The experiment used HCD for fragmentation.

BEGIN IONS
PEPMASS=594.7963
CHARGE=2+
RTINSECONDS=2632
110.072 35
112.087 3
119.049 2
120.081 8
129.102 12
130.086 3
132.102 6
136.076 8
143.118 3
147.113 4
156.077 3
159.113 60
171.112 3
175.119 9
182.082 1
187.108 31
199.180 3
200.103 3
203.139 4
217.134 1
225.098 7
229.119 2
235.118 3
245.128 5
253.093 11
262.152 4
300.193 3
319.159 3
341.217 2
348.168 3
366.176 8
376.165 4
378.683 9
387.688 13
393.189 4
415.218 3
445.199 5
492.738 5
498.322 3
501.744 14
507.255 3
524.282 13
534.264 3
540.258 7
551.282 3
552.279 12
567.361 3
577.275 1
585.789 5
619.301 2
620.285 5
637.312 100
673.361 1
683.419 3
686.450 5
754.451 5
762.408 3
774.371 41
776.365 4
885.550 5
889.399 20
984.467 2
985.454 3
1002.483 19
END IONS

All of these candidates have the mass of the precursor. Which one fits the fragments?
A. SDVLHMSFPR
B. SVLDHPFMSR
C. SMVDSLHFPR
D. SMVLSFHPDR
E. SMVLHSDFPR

B fits best.

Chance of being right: 99%
Peak labels:
H immonium 110.072
R-17 immonium 112.087
F immonium 120.081
a2 159.113
y1 175.119
b2 187.108
DH-28 internal 225.098
LD internal 229.119
HP internal 235.118
y2-17 245.128
DH internal 253.093
y2 262.152
b3 300.193
y5^2+ 319.159
LDH internal 366.176
y3-17 376.165
y6-18^2+ 378.683
y6^2+ 387.688
y3 393.189
b4 415.218
y7^2+ 445.199
y8-18^2+ 492.738
y8^2+ 501.744
a5 524.282
b5-18 534.264
y4 540.258
y9^2+ 551.282
b5 552.279
precursor-18^2+ 585.789
y5-18 619.301
y5-17 620.285
y5 637.312
y6 774.371
y7 889.399
y8-18 984.467
y8-17 985.454
y8 1002.483